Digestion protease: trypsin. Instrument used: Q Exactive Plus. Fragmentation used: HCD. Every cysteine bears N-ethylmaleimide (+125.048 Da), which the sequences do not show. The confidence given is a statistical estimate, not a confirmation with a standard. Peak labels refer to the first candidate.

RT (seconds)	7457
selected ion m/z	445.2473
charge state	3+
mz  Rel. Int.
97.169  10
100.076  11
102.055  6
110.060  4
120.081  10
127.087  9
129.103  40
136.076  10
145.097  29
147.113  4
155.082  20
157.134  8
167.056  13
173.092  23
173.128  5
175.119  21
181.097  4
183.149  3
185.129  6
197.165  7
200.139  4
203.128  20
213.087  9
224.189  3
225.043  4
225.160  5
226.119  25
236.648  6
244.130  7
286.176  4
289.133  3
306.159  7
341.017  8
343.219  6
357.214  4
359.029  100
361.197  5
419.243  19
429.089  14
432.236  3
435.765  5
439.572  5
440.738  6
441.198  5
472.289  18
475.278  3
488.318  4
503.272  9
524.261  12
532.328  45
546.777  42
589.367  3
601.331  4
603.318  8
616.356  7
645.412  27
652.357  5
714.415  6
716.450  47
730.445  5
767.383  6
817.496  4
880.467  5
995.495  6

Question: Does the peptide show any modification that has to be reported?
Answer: Modifications to report: none.

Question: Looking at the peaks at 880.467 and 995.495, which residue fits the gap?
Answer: The gap is 115.028, which matches aspartate (D), residue mass 115.027.

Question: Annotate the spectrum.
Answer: 546.777 is y8²⁺, 175.119 is y1, 524.261 is y3, 136.076 is imm(Y), 603.318 is y9²⁺, 995.495 is y7, 767.383 is y5, 440.738 is y6²⁺, 439.572 is p-NH3³⁺, 880.467 is y6, 652.357 is y4, 361.197 is y2, 225.160 is b2-NH3

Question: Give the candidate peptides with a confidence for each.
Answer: KLPDLDKYWR
Probability correct: 99%

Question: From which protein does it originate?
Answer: Pre-mRNA-processing factor 39 (Prp39, Q7KRW8), residues 361 to 370.

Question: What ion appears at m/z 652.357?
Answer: The peak at m/z 652.357 belongs to y4, i.e. the last 4 residues (KYWR), charge 1+.